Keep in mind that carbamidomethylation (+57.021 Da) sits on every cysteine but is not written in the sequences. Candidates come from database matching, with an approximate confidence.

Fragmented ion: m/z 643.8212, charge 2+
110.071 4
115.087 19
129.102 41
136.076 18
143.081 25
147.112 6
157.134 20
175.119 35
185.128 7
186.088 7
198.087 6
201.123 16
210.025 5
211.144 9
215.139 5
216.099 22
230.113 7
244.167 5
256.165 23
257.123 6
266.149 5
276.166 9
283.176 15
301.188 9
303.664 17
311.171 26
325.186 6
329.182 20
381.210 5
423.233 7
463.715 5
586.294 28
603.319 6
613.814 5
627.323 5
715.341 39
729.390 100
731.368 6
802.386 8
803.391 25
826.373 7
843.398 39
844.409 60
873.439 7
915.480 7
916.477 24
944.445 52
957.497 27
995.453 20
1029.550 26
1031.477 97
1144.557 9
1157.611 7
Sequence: AALSTQEYFTR
Certainty: near certain
Elemental formula: C57H87N15O19
Calculated monoisotopic mass: 1285.6303 Da
Share of listed intensity explained: 46%
Residues whose order the peaks leave open: none
Explained peaks:
ion	m/z
a2	115.087
immonium Y	136.076
b2	143.081
internal AL-CO	157.134
y1	175.119
internal AL	185.128
internal LS	201.123
internal TQ	230.113
b3	256.165
y2	276.166
b4-H2O	325.186
y3	423.233
y4	586.294
y5	715.341
y6-NH3	826.373
y6	843.398
y7	944.445
y8	1031.477
y9	1144.557

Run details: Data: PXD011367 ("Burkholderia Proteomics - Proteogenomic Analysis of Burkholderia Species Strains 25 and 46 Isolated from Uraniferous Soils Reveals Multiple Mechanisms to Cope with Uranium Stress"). The biological source of the sample is Burkholderia sp. H5.7(2011). The sample: strain: SRS-46; genome: SAMN08567954; material: cells; treatment: uranyl nitrate; dose: 1000 µM uranium; time: 1 day; medium: 4 M medium with 0.04% yeast extract. For digestion, trypsin was used. Which instrument? Q Exactive.